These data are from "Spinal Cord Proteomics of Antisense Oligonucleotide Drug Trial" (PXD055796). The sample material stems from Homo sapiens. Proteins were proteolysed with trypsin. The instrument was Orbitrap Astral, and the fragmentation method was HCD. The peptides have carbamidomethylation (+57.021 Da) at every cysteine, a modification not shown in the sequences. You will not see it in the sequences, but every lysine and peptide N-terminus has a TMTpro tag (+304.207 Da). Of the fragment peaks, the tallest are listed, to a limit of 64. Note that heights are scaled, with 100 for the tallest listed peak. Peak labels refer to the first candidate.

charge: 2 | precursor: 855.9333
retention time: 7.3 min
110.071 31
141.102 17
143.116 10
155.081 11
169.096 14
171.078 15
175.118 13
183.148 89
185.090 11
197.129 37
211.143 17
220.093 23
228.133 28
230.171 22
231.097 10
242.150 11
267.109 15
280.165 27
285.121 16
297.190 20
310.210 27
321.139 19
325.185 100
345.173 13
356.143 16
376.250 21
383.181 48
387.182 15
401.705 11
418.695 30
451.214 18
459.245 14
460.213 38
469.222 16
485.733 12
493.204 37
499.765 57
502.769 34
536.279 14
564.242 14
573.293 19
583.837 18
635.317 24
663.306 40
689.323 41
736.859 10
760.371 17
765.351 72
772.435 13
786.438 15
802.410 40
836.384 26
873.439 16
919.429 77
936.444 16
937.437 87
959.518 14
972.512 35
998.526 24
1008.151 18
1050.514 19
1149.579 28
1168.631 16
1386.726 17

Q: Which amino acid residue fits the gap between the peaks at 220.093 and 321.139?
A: The residue mass of threonine (T) is 101.048, which matches the gap of 101.046.

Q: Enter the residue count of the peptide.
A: Number of residues: 13.

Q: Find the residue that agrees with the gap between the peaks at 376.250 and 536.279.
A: Peak-to-peak difference 160.029; matches cysteine (C) with carbamidomethylation, residue mass 160.031.

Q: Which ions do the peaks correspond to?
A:
m/z 220.093: y2
m/z 321.139: y3
m/z 376.250: b1
m/z 536.279: b2
m/z 765.351: b4
m/z 836.384: b5
m/z 919.429: b6-H2O
m/z 937.437: b6
m/z 1050.514: b7
m/z 1149.579: b8

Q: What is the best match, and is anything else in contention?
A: ACNDATLVQITSN (99%)